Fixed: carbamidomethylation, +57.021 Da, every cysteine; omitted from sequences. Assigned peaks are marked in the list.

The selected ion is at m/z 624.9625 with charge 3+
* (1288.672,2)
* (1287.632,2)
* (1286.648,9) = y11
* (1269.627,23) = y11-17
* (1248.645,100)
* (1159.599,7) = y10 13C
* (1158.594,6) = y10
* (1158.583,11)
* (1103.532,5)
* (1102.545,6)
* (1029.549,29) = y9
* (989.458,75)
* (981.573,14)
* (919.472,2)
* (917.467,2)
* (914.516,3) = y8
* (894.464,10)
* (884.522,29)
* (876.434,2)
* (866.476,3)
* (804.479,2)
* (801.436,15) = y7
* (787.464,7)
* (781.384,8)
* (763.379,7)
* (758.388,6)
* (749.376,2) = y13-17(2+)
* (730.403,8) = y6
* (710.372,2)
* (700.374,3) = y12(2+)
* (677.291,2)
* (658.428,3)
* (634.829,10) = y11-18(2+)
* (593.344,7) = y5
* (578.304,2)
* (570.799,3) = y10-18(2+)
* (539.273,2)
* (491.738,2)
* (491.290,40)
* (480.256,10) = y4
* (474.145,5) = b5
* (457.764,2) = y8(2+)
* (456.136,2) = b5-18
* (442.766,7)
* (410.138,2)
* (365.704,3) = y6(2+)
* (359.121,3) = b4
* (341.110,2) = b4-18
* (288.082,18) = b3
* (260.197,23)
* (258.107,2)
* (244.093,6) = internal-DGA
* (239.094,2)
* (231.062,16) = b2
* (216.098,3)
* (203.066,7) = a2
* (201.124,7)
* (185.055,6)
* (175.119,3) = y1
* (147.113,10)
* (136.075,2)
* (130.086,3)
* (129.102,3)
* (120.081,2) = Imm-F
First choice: DDGADIQEN(deam)LAHITGFR
P(correct): 0.99
Not ruled out: -
Mods: deamidation on N9
Mass error: +0.4 ppm
Bonds covered: 13 of 16

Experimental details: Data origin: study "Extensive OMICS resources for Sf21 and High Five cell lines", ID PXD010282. Organisms in this study: Spodoptera frugiperda and Trichoplusia ni. Recorded for this sample: strain: High Five; material: cells; extract: tryptic peptides, high pH reversed-phase prefractionated; method: MaxQuant Andromeda peak list, HCD FTMS. The peptides come from proteins digested with trypsin. Charge deconvolution was applied to those fragments whose charge was readable.